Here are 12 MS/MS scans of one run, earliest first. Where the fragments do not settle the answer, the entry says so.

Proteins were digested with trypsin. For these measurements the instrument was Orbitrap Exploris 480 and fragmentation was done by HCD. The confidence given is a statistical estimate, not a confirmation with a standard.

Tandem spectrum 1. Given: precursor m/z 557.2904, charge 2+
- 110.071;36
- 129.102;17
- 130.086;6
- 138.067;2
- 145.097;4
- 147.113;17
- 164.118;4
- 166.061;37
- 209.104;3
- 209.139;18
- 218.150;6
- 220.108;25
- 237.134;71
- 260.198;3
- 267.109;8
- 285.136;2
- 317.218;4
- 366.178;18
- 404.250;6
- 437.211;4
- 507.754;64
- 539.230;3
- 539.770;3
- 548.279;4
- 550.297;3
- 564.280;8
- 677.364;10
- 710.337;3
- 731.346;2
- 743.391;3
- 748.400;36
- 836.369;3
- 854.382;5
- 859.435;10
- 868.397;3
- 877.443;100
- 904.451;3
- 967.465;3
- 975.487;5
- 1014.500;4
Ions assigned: y1 +K at 147.113 | y2 +L at 260.198 | y3 +G at 317.218 | y4 +S at 404.250 | y5 +C(cam) at 564.280 | y6 +L at 677.364 | y7 +A at 748.400 | y8 +E at 877.443 | y9 +H at 1014.500 | y9++ at 507.754 | b2 +VH at 237.134 | b3 +E at 366.178 | b4 +A at 437.211 | b5 +L at 550.297 | b8 +C(cam)SG at 854.382 | b9 +L at 967.465 | y1-H2O at 129.102 | y1-NH3 at 130.086 | y8-H2O at 859.435 | b8-H2O at 836.369 | a2 at 209.139 | parent-H2O++ at 548.279 | int(HE) at 267.109 | imm. H at 110.071
Sequence: VHEALC(cam)SGLK
Reliability: 99%
Modifications: carbamidomethylation on C6
Observed mass: 1112.566 Da

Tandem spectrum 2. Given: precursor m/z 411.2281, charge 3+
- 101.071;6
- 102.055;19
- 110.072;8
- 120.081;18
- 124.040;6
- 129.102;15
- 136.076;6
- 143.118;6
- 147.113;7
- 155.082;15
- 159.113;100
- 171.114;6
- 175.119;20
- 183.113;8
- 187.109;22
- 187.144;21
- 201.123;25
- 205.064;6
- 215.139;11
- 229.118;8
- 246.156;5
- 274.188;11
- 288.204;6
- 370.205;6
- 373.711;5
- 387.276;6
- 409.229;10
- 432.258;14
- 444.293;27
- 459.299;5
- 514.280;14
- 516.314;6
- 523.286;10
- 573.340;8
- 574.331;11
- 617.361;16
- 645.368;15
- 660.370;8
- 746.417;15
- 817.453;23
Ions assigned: y1 +R at 175.119 | y4 +KVG at 459.299 | y5 +D at 574.331 | y6 +A at 645.368 | y7 +T at 746.417 | y7++ at 373.711 | y8 +A at 817.453 | y8++ at 409.229 | y10++ +EV at 523.286 | b2 +SV at 187.109 | y10-H2O++ at 514.280 | a2 at 159.113 | int(VA-CO) at 143.118 | int(VA) at 171.114 | int(VE-CO) at 201.123 | int(VE) at 229.118 | imm. E at 102.055
Sequence: SVEVATADKVGR
Reliability: 99%
Modifications: none
Observed mass: 1230.662 Da

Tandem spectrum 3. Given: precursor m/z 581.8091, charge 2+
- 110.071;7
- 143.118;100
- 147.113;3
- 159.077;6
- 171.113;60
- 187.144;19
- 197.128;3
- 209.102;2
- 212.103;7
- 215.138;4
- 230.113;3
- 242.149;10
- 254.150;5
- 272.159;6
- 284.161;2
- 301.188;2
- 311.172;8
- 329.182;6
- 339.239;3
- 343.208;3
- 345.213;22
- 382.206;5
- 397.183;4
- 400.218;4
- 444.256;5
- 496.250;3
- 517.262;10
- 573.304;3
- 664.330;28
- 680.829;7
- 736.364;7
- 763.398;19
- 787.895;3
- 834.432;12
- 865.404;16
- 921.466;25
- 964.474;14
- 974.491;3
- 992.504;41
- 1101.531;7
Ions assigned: y1 +K at 147.113 | y3 +PT at 345.213 | y5 +GD at 517.262 | y6 +F at 664.330 | y7 +V at 763.398 | y7++ at 382.206 | y8 +A at 834.432 | y9 +S at 921.466 | y10 +A at 992.504 | b2 +AV at 171.113 | b3 +A at 242.149 | b4 +S at 329.182 | b5 +A at 400.218 | y10-H2O at 974.491 | b4-H2O at 311.172 | a2 at 143.118 | a4 at 301.188 | int(AS) at 159.077 | int(ASA-H2O) at 212.103 | int(ASA) at 230.113
Sequence: AVASAVFGDPTK
Reliability: 99%
Modifications: none
Observed mass: 1161.604 Da
Probably mixed in: GITISTAHVEYETPAR, charge 3, m/z 582.30; its peaks: b3 at 272.159 | y3 at 343.208 | y4 at 444.256 | y6 at 736.364 | y7 at 865.404 | y8 at 964.474 | y9 at 1101.531

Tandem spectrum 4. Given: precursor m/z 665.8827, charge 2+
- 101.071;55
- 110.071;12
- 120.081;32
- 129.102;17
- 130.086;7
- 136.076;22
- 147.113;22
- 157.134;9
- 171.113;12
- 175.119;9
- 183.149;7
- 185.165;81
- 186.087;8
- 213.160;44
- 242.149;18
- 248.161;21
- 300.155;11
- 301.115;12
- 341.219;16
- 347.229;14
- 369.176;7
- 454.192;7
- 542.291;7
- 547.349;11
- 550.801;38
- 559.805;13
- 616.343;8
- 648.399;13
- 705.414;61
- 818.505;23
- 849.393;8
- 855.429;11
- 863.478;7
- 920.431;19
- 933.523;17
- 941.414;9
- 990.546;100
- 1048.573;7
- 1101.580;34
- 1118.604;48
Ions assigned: y1 +K at 147.113 | y2 +T at 248.161 | y3 +V at 347.229 | y5 +SI at 547.349 | y6 +T at 648.399 | y7 +G at 705.414 | y8 +L at 818.505 | y9 +D at 933.523 | y10 +G at 990.546 | y11 +Q at 1118.604 | y11++ at 559.805 | y12++ +L at 616.343 | b2 +VL at 213.160 | b3 +Q at 341.219 | y1-H2O at 129.102 | y1-NH3 at 130.086 | y11-NH3 at 1101.580 | y11-H2O++ at 550.801 | a2 at 185.165 | int(LG) at 171.113 | int(QG) at 186.087 | int(LQ) at 242.149 | int(QGD) at 301.115 | imm. Q at 101.071
Sequence: VLQGDLGTSIVTK
Reliability: 99%
Modifications: none
Observed mass: 1329.751 Da

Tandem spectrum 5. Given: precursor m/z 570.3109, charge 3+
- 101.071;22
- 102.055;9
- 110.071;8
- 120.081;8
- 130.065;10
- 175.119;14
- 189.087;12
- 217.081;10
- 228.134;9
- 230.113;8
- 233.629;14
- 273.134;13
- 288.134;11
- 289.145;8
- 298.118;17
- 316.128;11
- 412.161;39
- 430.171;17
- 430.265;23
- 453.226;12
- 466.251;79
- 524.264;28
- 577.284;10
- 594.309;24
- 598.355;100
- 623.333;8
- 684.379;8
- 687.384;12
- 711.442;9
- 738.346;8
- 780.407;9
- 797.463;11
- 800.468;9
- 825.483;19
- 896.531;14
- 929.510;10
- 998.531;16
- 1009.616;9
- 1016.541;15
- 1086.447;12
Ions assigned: y1 +R at 175.119 | y6 at 684.379 | y7 +I at 797.463 | y8 +V at 896.531 | y9 +I at 1009.616 | b2 +SE at 217.081 | a2 at 189.087 | imm. E at 102.055 | imm. H at 110.071
Sequence: SENAAGAVIVISSHVVR
Reliability: 90%
Modifications: none
Observed mass: 1707.911 Da
Probably mixed in: EWNIPAPVSK, charge 2, m/z 570.81; its peaks: b2 at 316.128 | b3 at 430.171 | y4 at 430.265 | y6 at 598.355 | y7 at 711.442 | y8 at 825.483

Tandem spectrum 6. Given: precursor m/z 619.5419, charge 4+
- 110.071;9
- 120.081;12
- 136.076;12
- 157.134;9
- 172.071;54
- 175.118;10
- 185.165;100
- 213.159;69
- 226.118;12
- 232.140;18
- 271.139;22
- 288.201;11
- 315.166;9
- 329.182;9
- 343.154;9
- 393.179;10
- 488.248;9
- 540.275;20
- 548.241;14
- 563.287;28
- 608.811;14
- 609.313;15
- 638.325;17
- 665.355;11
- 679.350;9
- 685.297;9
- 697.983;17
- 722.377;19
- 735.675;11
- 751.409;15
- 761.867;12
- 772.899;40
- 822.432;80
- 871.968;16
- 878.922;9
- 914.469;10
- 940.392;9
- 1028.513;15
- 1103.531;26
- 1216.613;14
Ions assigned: y1 +R at 175.118 | y2 +G at 232.140 | y6 at 548.241 | y7 +H at 685.297 | y7++ at 343.154 | y15++ at 761.867 | y17++ +PH at 878.922 | y20+++ +GMM(ox) at 697.983 | y21+++ +L at 735.675 | b2 +GN at 172.071 | b3 +V at 271.139 | imm. H at 110.071
Sequence: GNVLGMM(ox)PHPENLIEAAHGGSDGR
Reliability: 45%
Competing matches: GNVLGM(ox)MPHPENLIEAAHGGSDGR - 40%
Observed mass: 2474.138 Da
Probably mixed in: LPNYLASTGFR, charge 2, m/z 619.83; its peaks: b4 at 488.248 | y6 at 638.325 | y7 at 751.409 | y8 at 914.469 | y9 at 1028.513

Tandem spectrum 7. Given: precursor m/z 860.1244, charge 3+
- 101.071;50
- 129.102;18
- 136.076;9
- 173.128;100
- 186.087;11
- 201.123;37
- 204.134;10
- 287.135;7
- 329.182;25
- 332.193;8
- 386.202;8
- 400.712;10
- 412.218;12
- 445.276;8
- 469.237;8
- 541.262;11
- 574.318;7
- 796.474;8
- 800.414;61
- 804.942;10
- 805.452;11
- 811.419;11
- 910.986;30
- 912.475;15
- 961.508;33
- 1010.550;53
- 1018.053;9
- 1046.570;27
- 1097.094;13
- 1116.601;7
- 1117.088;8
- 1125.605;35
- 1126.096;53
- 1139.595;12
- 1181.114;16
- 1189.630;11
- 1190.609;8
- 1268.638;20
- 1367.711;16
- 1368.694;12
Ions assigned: y2 +GK at 204.134 | y3 +Q at 332.193 | y4 +L at 445.276 | y5 +E at 574.318 | y7 +PE at 800.414 | y7++ at 400.712 | y9 +PL at 1010.550 | y10 +E at 1139.595 | y11 +E at 1268.638 | y12 +V at 1367.711 | y14++ +IK at 804.942 | y16++ +PD at 910.986 | y17++ +T at 961.508 | y18++ +I at 1018.053 | y19++ +G at 1046.570 | y20++ +T at 1097.094 | y21++ +G at 1125.605 | y22++ +Q at 1189.630 | b2 +SI at 201.123 | b3 +Q at 329.182 | b4 +G at 386.202 | y1-H2O at 129.102 | y21-H2O++ at 1116.601 | y21-NH3++ at 1117.088 | y22-NH3++ at 1181.114 | b5-H2O at 469.237 | a2 at 173.128 | int(QG) at 186.087 | int(QGT) at 287.135 | imm. Q at 101.071 | y21++ 13C at 1126.096
Sequence: SIQGTGITPDIKVEEPLPEELQGK
Reliability: 99%
Modifications: none
Observed mass: 2577.351 Da

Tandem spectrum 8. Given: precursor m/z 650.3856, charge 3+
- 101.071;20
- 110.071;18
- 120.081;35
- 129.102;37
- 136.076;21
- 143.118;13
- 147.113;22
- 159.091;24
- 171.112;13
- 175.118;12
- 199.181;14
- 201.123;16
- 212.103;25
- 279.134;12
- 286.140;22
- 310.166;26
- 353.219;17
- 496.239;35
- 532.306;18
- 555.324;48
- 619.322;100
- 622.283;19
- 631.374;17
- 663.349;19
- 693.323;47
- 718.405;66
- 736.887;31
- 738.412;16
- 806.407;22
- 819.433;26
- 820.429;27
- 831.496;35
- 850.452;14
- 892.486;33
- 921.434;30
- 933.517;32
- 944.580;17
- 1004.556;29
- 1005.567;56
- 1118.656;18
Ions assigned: y1 +K at 147.113 | y5 at 532.306 | y6 +V at 631.374 | y7 +S at 718.405 | y8 +L at 831.496 | y9 +L at 944.580 | b7 at 738.412 | b9 +PG at 892.486 | b10 +I at 1005.567 | b11 +L at 1118.656 | y1-H2O at 129.102 | imm. Q at 101.071
Sequence: KPLQAEAPGILLSVANLSK
Reliability: 90%
Modifications: none
Observed mass: 1948.135 Da

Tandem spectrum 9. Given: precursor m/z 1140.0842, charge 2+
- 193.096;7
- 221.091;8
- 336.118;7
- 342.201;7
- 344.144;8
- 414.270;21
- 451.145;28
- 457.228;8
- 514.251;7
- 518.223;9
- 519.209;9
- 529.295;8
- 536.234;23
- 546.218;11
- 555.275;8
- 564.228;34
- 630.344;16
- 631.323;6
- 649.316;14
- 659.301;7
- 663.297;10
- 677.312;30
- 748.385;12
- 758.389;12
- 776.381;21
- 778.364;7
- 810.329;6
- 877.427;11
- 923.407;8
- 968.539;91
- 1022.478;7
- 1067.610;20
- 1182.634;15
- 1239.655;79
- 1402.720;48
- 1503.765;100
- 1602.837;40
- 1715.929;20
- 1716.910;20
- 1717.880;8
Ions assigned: y4 at 414.270 | y5 +D at 529.295 | y6 +T at 630.344 | y9 +PLQ at 968.539 | y10 +V at 1067.610 | y11 +D at 1182.634 | y12 +G at 1239.655 | y13 +Y at 1402.720 | y14 +T at 1503.765 | y15 +V at 1602.837 | y16 +L at 1715.929 | b2 +GY at 221.091 | b3 +D at 336.118 | b4 +D at 451.145 | b5 +I at 564.228 | b6 +L at 677.312 | b7 +V at 776.381 | b8 +T at 877.427 | b5-H2O at 546.218 | b6-H2O at 659.301 | b9-H2O at 1022.478 | a2 at 193.096 | a5 at 536.234 | a6 at 649.316 | a7 at 748.385 | int(DIL) at 342.201 | int(DDI) at 344.144 | int(DDIL) at 457.228 | int(PLQTD) at 555.275
Sequence: GYDDILVTYGDVPLQTDGPLK
Reliability: 90%
Modifications: none
Observed mass: 2278.154 Da

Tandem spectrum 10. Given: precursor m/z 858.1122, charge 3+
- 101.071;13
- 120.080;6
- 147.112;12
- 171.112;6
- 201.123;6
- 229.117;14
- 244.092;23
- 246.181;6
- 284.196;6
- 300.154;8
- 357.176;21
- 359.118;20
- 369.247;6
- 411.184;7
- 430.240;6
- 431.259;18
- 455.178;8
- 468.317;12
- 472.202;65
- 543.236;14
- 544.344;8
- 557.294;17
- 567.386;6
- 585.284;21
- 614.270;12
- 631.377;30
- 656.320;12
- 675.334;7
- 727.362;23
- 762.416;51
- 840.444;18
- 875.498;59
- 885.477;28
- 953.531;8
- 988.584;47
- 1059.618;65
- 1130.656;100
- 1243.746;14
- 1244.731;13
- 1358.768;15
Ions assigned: y7 at 675.334 | y9 +PL at 885.477 | b2 +AV at 171.112 | b3 +L at 284.196 | b5 +LA at 468.317 | b6 +V at 567.386 | imm. F at 120.080
Sequence: AVLLAVPAWMEGGSASFPLGTDAVGR
Reliability: 60%
Observed mass: 2571.315 Da
Probably mixed in: LDQDIAALLMSINAVK, charge 2, m/z 857.97; its peaks: y1 at 147.112 | b2 at 229.117 | y2 at 246.181 | b3 at 357.176 | y4 at 431.259 | b4 at 472.202 | y5 at 544.344 | b5 at 585.284 | y6 at 631.377 | b6 at 656.320 | b7 at 727.362 | y7 at 762.416 | b8 at 840.444 | y8 at 875.498 | b9 at 953.531 | y9 at 988.584 | y10 at 1059.618 | y11 at 1130.656 | y12 at 1243.746 | y13 at 1358.768

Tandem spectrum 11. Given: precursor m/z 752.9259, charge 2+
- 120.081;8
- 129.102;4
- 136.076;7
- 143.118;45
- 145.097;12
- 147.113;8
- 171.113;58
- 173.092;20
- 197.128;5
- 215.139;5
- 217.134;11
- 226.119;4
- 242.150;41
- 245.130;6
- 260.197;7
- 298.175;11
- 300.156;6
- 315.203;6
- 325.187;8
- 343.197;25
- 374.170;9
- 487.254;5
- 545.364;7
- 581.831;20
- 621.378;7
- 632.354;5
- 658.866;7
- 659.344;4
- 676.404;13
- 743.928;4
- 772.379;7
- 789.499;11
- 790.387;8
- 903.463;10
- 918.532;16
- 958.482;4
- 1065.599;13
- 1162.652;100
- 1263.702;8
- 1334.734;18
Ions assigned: y1 +K at 147.113 | y2 +L at 260.197 | y5 +TAI at 545.364 | y6 +M at 676.404 | y8 +EI at 918.532 | y9 +F at 1065.599 | y10 +P at 1162.652 | y10++ at 581.831 | y11 +T at 1263.702 | y11++ at 632.354 | y12 +A at 1334.734 | b2 +AV at 171.113 | b3 +A at 242.150 | b4 +T at 343.197 | y1-H2O at 129.102 | y12-H2O++ at 658.866 | b4-H2O at 325.187 | a2 at 143.118 | a4 at 315.203 | int(AT-CO) at 145.097 | int(AT) at 173.092 | int(PF-CO) at 217.134 | int(PF) at 245.130 | int(PFE) at 374.170 | int(PFEI) at 487.254 | imm. F at 120.081
Sequence: AVATPFEIMTAILK
Reliability: 99%
Modifications: none
Observed mass: 1503.837 Da

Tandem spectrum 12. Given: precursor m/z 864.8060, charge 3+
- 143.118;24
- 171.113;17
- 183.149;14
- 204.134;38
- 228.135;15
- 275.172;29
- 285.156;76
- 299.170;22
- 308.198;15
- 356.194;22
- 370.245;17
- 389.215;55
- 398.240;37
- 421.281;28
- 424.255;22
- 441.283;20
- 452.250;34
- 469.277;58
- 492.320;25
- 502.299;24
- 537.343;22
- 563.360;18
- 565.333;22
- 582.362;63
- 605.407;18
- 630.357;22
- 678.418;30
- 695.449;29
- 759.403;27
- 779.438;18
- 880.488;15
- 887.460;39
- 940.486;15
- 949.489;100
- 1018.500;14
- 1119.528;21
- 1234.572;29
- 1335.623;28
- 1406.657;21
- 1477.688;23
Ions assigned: y2 +GK at 204.134 | y3 +A at 275.172 | y4 +N at 389.215 | y5 +I at 502.299 | y6 +Q at 630.357 | y7 +E at 759.403 | y8 +Q at 887.460 | y9 +M at 1018.500 | y11 +DT at 1234.572 | y12 +T at 1335.623 | y13 +A at 1406.657 | y14 +A at 1477.688 | y18++ at 949.489 | b2 +GL at 171.113 | b3 +N at 285.156 | b4 +L at 398.240 | b5 +A at 469.277 | b6 +I at 582.362 | b7 +L at 695.449 | y18-H2O++ at 940.486 | b5-NH3 at 452.250 | b6-NH3 at 565.333 | b7-NH3 at 678.418 | a2 at 143.118 | a4 at 370.245 | a5 at 441.283 | int(LN) at 228.135 | int(NLA) at 299.170 | int(LPP) at 308.198 | int(QIN) at 356.194 | int(ILPP) at 421.281 | int(PPLLA) at 492.320
Sequence: GLNLAILPPLLAATDTMQEQINAGK
Reliability: 99%
Modifications: none
Observed mass: 2591.396 Da